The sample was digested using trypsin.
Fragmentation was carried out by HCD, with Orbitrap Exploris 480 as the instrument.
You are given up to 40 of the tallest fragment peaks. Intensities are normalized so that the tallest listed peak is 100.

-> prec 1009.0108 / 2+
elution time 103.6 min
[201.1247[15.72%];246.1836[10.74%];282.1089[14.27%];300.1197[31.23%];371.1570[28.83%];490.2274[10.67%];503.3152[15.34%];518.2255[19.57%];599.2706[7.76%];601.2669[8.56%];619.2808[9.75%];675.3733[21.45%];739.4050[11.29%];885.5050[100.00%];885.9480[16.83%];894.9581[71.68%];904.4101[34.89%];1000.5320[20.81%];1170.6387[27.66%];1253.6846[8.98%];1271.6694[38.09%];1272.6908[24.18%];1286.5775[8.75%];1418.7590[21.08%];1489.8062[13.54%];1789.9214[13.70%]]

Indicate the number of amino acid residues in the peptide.
Length: 19 residues.

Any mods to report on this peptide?
No reportable modification.

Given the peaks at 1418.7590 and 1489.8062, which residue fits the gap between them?
The observed gap, 71.0472, agrees with the residue mass of alanine (A), 71.0371.

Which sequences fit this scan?
DIPSDAFTGLDPLGDKEVK (near certain)

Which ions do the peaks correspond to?
* 885.5050 = y8
* 894.9581 = y17^2+
* 1271.6694 = y12
* 904.4101 = b9
* 300.1197 = internal PSD
* 371.1570 = internal PSDA
* 1170.6387 = y11
* 675.3733 = y6
* 1418.7590 = y13
* 1000.5320 = y9
* 518.2255 = internal PSDAF
* 885.9480 = y17-18^2+
* 201.1247 = a2
* 503.3152 = y4
* 282.1089 = internal PSD-18
* 1489.8062 = y14
* 246.1836 = y2
* 1253.6846 = y12-18
* 599.2706 = b6

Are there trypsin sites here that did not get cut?
The sequence shows 1: after K16.

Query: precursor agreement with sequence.
From the calculated m/z, 1009.0099, an error of +0.9 ppm follows.